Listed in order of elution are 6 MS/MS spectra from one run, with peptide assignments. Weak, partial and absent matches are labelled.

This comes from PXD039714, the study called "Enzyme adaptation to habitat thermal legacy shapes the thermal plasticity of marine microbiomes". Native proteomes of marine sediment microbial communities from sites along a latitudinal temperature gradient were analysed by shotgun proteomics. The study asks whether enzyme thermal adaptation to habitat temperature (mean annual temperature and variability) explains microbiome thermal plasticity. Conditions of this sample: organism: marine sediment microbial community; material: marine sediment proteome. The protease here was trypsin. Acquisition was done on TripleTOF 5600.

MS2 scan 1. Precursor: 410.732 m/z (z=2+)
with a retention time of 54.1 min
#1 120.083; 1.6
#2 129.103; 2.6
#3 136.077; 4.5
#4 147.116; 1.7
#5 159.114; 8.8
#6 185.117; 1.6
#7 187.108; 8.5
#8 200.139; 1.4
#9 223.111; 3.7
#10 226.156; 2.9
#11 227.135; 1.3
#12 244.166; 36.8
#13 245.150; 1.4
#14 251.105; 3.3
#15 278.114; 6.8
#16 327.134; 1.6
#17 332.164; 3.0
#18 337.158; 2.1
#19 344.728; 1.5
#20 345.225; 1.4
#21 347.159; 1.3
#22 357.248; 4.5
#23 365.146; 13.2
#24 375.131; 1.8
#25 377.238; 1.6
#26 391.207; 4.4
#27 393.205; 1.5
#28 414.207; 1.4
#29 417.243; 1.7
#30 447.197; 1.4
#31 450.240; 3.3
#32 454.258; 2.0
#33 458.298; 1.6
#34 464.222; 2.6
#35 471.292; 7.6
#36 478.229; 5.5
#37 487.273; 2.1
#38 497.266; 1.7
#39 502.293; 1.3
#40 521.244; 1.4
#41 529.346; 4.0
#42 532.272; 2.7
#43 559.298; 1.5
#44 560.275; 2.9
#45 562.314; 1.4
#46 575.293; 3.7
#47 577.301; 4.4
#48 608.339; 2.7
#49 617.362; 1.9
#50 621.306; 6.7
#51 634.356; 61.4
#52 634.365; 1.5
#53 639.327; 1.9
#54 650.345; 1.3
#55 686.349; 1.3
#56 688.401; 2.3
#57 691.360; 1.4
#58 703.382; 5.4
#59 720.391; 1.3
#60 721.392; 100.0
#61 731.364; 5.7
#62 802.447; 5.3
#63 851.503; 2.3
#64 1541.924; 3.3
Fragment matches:
y1-H2O+	129.103
imm(Y)	136.077
y1+	147.116
a2+	159.114
b2+	187.108
y2-H2O+	226.156
y2-NH3+	227.135
y2+	244.166
SY internal	251.105
YN internal	278.114
b3-H2O+	332.164
y3+	357.248
SYN internal	365.146
y4-NH3+	454.258
b4+	464.222
y4+	471.292
SYNI internal	478.229
b5-H2O+	559.298
b5-NH3+	560.275
b5+	577.301
y5+	634.356
y6-H2O+	703.382
y6+	721.392
Candidates, best first:
1) VSYNIPK (prob. 0.95)
PTMs: none
Order taken from the database: none

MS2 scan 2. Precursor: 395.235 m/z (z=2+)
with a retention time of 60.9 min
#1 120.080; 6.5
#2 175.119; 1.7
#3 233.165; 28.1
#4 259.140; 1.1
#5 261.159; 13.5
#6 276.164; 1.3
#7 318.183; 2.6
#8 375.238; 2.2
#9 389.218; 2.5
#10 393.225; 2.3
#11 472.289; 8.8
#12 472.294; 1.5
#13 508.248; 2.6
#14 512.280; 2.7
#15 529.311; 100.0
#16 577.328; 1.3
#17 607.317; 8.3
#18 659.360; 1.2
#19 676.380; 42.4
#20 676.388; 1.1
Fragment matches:
imm(F)	120.080
y1+	175.119
a2+	233.165
y2-NH3+	259.140
b2+	261.159
y2+	276.164
b3+	318.183
y3+	375.238
y4+	472.289
y5-NH3+	512.280
y5+	529.311
y6-NH3+	659.360
y6+	676.380
Candidates, best first:
1) IFGPVTR (prob. 0.95)
PTMs: none
Order taken from the database: none

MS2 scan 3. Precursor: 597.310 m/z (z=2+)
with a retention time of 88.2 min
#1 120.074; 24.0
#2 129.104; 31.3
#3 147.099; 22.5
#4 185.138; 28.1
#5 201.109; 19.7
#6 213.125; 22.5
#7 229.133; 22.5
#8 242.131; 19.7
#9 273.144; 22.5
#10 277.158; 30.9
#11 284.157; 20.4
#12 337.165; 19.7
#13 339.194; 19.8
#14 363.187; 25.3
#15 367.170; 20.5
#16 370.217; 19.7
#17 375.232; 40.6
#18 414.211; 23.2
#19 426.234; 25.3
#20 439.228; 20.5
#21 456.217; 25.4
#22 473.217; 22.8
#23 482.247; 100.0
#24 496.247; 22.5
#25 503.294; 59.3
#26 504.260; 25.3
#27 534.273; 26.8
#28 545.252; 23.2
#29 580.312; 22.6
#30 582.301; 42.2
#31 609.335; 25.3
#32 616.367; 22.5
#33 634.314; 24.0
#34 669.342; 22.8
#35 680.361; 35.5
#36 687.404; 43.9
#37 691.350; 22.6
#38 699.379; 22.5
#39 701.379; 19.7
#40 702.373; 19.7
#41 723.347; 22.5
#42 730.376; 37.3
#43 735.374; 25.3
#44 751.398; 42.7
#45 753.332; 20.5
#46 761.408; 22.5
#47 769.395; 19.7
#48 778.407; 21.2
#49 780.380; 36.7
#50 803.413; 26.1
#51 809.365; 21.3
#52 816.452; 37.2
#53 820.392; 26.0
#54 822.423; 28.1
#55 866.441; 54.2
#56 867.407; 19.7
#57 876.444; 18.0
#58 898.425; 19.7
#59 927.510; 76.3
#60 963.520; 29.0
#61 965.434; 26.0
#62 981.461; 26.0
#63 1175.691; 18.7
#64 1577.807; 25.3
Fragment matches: none
Candidates, best first: unknown

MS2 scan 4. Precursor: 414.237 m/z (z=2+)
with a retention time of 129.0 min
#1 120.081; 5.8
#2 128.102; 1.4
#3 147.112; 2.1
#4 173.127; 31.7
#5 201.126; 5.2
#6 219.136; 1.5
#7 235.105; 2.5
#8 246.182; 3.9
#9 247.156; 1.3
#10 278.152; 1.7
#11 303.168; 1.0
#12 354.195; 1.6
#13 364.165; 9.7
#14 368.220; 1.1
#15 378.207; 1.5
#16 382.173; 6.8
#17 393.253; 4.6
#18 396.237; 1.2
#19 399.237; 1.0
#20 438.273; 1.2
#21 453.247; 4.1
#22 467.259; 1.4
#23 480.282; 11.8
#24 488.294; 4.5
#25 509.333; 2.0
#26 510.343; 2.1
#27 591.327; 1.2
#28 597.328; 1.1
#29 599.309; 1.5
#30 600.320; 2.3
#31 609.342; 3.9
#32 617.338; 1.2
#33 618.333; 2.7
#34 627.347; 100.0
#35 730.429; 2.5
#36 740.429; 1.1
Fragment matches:
imm(F)	120.081
y1+	147.112
a2+	173.127
b2+	201.126
y2+	246.182
y3+	393.253
y4+	480.282
y5-H2O+	609.342
y5+	627.347
y6+	740.429
Candidates, best first:
1) SIFSFVK (prob. 0.45)
2) SLFSFVK (prob. 0.45)

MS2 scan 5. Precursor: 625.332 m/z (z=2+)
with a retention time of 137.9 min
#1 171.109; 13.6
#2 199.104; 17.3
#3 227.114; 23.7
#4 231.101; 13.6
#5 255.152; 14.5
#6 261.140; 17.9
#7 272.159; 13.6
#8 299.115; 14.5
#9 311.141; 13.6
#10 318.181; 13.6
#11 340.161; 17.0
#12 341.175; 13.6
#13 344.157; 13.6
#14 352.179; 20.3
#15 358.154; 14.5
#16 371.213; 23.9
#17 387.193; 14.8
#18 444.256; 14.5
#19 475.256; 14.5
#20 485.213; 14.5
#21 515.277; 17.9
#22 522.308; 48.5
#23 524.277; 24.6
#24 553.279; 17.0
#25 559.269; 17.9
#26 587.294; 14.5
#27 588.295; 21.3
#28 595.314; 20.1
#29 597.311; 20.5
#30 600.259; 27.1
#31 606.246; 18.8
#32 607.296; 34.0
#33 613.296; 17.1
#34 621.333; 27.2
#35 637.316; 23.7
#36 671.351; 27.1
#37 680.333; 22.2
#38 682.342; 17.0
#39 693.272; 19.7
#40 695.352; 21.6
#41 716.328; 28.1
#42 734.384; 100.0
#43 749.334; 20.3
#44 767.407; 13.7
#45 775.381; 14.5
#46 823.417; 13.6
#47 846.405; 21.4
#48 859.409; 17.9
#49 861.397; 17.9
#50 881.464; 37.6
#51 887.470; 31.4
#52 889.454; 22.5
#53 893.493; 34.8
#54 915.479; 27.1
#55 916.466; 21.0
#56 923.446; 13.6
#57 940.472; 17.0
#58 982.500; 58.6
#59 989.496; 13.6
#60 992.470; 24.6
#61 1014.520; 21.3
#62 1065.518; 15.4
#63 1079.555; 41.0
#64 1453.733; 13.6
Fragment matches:
b2+	171.109
y4+	522.308
b6-H2O+	595.314
y6+	734.384
y7+	881.464
y8+	982.500
y9+	1079.555
Candidates, best first:
1) VAPTFPDSIFR (prob. 0.90)
PTMs: none
Order taken from the database: V1-A2, P6-D7, S8-R11

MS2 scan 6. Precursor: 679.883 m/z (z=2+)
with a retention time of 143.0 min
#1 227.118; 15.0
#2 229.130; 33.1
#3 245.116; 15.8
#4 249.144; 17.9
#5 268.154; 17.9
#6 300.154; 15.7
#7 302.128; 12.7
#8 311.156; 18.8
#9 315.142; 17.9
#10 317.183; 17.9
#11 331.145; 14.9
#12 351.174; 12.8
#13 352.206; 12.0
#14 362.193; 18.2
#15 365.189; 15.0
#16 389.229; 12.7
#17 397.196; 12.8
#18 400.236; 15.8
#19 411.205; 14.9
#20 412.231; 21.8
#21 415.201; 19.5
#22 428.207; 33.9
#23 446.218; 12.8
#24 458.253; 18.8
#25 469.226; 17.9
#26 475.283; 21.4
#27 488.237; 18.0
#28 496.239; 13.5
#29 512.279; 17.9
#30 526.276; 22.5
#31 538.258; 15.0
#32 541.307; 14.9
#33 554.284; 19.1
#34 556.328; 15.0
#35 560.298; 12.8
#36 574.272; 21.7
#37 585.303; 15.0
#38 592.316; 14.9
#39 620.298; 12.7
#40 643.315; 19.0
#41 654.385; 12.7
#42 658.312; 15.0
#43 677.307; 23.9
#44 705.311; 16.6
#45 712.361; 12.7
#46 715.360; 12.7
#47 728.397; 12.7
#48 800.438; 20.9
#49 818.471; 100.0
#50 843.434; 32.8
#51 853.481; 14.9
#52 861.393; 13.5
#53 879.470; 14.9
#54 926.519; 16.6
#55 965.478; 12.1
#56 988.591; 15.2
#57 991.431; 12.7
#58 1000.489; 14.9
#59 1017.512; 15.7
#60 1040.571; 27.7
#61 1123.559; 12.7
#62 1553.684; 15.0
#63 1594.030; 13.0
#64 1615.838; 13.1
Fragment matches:
b3+	300.154
y6-H2O++	352.206
b5+	428.207
y4-NH3+	458.253
y4+	475.283
b6+	541.307
y7+	818.471
y9+	988.591
Candidates, best first:
1) LDAAGIPFVINTK (prob. 0.55)